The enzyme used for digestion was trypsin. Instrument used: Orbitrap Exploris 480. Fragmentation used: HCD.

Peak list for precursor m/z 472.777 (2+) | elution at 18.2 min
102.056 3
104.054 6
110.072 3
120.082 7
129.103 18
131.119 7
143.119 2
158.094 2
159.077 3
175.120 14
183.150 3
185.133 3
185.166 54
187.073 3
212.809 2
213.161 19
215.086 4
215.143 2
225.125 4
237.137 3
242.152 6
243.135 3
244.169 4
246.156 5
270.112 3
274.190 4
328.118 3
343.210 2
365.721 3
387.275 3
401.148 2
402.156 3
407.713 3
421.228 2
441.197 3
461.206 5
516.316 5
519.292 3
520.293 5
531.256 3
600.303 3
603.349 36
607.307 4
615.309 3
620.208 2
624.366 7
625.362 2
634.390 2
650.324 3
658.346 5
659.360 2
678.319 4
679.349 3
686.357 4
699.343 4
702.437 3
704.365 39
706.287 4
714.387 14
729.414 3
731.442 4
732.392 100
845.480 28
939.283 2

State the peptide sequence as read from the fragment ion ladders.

Precursor neutral mass is 943.539 Da (m/z 472.777, charge state 2+).

Start at 19.018 (water plus a proton) and follow the y series from the C-terminus:
y1 175.120: +156.102 = R
y2 274.190: +99.070 = V
y3 387.275: +113.085 = L/I
y4 516.316: +129.041 = E
y5 603.349: +87.033 = S
y6 732.392: +129.043 = E
y7 845.480: +113.088 = L/I
From the last y ion to the whole peptide (MH+): 99.07 = V

Answer: the peptide is VLESELVR, with calculated mass 943.534 Da. The steps do not tell L from I, so the letters chosen there are not shown by the ladders.

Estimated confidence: 0.99
Explained peaks:
ion	m/z
E immonium	102.056
y1-NH3	158.094
y1	175.120
a2	185.166
b2	213.161
int LE-H2O	225.125
int LE	243.135
y2	274.190
y3	387.275
y4	516.316
y5	603.349
y6-H2O	714.387
y6	732.392
y7	845.480